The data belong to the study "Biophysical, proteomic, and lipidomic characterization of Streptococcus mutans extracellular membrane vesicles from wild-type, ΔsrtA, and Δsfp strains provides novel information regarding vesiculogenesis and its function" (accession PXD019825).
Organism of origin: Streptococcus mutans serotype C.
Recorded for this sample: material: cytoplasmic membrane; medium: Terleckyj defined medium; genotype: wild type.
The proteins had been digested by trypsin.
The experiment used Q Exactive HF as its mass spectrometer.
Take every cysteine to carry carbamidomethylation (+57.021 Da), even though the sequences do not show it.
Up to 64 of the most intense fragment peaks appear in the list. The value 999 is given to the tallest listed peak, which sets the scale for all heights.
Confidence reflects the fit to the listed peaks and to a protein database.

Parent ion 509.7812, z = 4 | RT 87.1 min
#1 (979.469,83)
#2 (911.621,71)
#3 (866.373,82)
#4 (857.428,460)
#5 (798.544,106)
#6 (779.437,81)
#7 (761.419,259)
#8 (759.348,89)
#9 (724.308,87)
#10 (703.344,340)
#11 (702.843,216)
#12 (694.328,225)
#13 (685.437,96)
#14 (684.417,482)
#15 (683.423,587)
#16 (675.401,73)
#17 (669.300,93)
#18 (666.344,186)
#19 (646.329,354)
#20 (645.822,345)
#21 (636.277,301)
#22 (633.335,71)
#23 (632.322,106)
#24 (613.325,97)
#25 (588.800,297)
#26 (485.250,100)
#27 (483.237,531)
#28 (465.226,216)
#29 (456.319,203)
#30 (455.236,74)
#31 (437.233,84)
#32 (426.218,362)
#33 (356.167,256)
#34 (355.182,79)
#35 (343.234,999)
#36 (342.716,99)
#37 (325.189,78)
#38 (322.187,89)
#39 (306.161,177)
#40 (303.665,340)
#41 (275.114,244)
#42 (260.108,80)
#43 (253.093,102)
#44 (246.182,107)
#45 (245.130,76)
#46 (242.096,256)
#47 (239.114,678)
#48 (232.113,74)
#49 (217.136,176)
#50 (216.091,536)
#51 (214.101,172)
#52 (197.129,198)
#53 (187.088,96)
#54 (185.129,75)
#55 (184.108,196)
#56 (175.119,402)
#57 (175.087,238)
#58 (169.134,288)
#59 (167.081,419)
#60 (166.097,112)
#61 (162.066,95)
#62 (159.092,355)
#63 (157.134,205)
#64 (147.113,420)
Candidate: QMIAAGDWDHLLTKIPVK, 0.99
Mods: none
Molecular formula: C93H150N24O25S
Theoretical neutral mass: 2035.0925 Da
Share of listed intensity explained: 26%
Cleavages seen: 9 of 17
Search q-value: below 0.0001
From protein: Mannose-6-phosphate isomerase (pmi, Q59935)
Location: 141-158
Species: Streptococcus mutans
Measured neutral mass: 2035.096 Da
Explained peaks:
mz,ion
147.11,y1
159.09,immonium W
232.11,a2
242.10,b2-18
246.18,y2
260.11,b2
343.23,y3
355.18,b3-18
356.17,b3-17
426.22,b4-18
456.32,y4
669.30,b7-18
675.40,y11^2
761.42,y13^2
798.54,y7
911.62,y8